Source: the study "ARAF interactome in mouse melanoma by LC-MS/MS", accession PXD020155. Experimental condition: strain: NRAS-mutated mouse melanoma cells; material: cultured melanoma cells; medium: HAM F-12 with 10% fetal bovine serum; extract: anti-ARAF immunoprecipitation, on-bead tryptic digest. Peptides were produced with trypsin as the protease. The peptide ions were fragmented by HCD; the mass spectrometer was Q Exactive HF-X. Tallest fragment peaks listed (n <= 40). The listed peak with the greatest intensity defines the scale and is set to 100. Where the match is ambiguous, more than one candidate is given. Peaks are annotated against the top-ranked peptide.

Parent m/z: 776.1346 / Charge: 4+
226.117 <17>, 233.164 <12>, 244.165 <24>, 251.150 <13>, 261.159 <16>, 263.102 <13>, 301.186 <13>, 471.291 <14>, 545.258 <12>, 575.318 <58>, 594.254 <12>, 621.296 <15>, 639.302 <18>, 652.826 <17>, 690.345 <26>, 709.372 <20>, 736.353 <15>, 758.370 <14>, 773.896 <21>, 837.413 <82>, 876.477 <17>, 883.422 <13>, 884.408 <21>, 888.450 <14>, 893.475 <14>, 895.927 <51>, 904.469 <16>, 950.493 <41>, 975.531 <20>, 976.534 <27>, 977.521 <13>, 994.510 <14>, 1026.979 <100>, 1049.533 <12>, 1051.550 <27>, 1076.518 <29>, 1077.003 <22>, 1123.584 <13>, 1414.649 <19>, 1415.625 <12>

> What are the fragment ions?
233.164: int(IF-CO)
244.165: y2
261.159: int(IF)
263.102: int(DF)
575.318: y5
621.296: b6-H2O
639.302: b6
652.826: b12++
690.345: y6
709.372: b13++
736.353: b7
773.896: b14++
837.413: y7
888.450: y23+++
895.927: b16++
950.493: y8
1026.979: b18++
1076.518: b19++

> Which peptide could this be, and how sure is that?
- SVDHSIPRSPVELEEDFDVIFDPYAPK (confident, 99%)

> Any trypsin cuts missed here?
Yes; the enzyme missed 1, after R8.

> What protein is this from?
Supervillin (Svil, Q8K4L3), residues 1270 to 1296.

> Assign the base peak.
What appears at m/z 1026.979 is b18++, namely the first 18 residues (SVDHSIPRSPVELEEDFD), charge 2+.